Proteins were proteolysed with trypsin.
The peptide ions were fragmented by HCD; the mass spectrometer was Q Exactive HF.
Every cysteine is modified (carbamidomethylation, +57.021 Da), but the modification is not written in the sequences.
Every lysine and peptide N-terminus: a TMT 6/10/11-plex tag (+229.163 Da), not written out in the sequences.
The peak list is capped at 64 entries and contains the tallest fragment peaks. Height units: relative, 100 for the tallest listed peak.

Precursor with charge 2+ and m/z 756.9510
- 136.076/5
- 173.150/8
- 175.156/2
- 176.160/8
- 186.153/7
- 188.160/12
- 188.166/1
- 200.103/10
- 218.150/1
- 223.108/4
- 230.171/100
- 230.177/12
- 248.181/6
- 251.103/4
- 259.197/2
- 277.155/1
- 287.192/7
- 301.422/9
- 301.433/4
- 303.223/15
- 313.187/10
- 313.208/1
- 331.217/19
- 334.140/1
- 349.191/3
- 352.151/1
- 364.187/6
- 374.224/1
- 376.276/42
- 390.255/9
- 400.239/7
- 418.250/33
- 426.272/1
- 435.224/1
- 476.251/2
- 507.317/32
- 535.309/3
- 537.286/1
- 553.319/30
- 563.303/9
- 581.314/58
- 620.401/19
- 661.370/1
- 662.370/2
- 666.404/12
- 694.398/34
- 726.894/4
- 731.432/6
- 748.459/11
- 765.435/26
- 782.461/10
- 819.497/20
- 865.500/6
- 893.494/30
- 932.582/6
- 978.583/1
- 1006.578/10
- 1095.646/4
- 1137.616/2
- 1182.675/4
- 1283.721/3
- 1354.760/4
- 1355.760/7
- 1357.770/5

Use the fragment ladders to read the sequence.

The 2+ precursor ion, m/z 756.9510, has neutral mass 1511.887 Da.

y series from the C-terminal end, starting value H2O + H+ (19.018):
y1 376.276: +357.258 = K(+229.16)
y2 507.317: +131.041 = M
y3 620.401: +113.084 = L/I
y4 748.459: +128.058 = Q
y5 819.497: +71.038 = A
y6 932.582: +113.085 = L/I
y7 1095.646: +163.064 = Y
y8 1182.675: +87.029 = S
Going from the last y ion to the whole peptide (MH+): 330.22 = T with the terminal +229.16

b ions, from the N-terminus, starting at a proton (1.007):
b1 331.217: +330.210 = T with the terminal +229.16
b2 418.250: +87.033 = S
b3 581.314: +163.064 = Y
b4 694.398: +113.084 = L/I
b5 765.435: +71.037 = A
b6 893.494: +128.059 = Q
b7 1006.578: +113.084 = L/I
b8 1137.616: +131.038 = M
Delta (MH+ - H2O - last b): 357.27 = K(+229.16)

TSYIAQLMK is the matched peptide, and its calculated mass is 1511.879 Da. The mass differences alone cannot distinguish L from I.

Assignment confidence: 0.99
Identified fragments:
Y immonium: 136.076
AQ internal: 200.103
SY-CO internal: 223.108
cleaved tag: 230.171
SY internal: 251.103
YI internal: 277.155
a1: 303.223
IAQ internal: 313.187
b1: 331.217
SYI internal: 364.187
y1: 376.276
a2: 390.255
b2-H2O: 400.239
b2: 418.250
IAQL internal: 426.272
SYIA internal: 435.224
YIAQ internal: 476.251
y2: 507.317
a3: 553.319
b3-H2O: 563.303
b3: 581.314
y3: 620.401
a4: 666.404
b4: 694.398
y4-NH3: 731.432
y4: 748.459
b5: 765.435
y5: 819.497
a6: 865.500
b6: 893.494
y6: 932.582
a7: 978.583
b7: 1006.578
y7: 1095.646
b8: 1137.616
y8: 1182.675